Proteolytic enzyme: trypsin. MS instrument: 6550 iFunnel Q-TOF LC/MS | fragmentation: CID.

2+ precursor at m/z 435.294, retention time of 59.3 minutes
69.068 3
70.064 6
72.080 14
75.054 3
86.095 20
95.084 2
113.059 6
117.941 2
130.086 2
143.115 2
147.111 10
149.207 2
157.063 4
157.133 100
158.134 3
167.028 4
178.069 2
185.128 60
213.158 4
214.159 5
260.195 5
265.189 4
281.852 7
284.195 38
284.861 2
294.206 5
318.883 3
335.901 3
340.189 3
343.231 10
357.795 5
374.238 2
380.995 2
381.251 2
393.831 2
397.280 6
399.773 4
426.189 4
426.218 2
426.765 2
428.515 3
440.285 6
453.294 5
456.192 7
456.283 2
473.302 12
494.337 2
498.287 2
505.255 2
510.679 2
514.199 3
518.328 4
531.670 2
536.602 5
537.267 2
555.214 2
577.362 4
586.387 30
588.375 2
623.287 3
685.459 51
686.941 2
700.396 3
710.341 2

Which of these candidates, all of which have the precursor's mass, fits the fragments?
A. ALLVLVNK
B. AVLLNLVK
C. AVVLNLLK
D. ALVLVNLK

Answer: D

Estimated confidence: 99%
Ions assigned:
* 72.080 = immonium V
* 86.095 = immonium L/I
* 130.086 = y1-NH3
* 147.111 = y1
* 157.133 = a2
* 158.134 = a2 M+1
* 185.128 = b2
* 213.158 = internal LV
* 260.195 = y2
* 284.195 = b3
* 343.231 = y6 2+
* 374.238 = y3
* 397.280 = b4
* 399.773 = y7 2+
* 440.285 = internal LVNL
* 456.283 = y4-NH3
* 473.302 = y4
* 586.387 = y5
* 685.459 = y6